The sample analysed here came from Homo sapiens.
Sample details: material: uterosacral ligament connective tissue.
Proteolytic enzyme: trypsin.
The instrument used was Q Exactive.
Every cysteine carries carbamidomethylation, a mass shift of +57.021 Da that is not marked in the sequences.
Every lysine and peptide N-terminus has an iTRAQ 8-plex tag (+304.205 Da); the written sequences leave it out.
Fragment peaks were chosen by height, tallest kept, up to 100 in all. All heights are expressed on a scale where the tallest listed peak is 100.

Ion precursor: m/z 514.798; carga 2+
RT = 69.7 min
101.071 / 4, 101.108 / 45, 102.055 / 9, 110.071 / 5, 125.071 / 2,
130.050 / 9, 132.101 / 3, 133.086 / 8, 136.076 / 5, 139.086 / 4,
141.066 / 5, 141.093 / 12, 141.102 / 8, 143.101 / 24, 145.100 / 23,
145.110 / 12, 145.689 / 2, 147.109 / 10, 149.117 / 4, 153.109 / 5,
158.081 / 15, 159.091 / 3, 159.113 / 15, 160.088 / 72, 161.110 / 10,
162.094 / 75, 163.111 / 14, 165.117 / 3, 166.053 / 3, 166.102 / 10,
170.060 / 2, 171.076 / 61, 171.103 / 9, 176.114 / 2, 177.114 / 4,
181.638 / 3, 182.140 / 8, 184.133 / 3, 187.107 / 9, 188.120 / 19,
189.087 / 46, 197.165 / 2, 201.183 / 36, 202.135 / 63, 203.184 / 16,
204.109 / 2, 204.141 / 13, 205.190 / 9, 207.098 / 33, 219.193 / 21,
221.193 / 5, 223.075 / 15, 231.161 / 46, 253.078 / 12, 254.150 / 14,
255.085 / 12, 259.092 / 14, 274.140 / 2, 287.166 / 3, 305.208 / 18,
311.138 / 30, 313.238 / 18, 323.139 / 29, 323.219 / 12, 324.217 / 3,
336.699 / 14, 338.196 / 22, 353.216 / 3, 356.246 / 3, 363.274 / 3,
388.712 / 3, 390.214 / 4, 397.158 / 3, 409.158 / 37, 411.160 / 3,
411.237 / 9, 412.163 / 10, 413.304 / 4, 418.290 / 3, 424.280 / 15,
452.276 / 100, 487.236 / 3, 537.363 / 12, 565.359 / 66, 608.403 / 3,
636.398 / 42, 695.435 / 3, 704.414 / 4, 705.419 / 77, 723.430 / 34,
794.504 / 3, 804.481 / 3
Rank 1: FLASVST
Confidence: good, 90%
Other candidates: none close
Calculated monoisotopic mass: 1027.5857 Da | Bonds covered: 5 of 6 | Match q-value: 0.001 | Source protein: Hemoglobin subunit alpha (HBA1, P69905) | Location: 129-135 | Taxon: Homo sapiens | Measured neutral mass: 1027.581 Da | Peptide ends: one end was not made by the enzyme | Order not shown by the fragments: S6-T7
Assignments:
m/z 102.055: y1-H2O
m/z 189.087: y2-H2O
m/z 207.098: y2
m/z 274.140: SVS internal
m/z 305.208: whole tag
m/z 424.280: a1
m/z 452.276: b1
m/z 537.363: a2
m/z 565.359: b2
m/z 608.403: a3
m/z 636.398: b3
m/z 695.435: a4
m/z 705.419: b4-H2O
m/z 723.430: b4
m/z 804.481: b5-H2O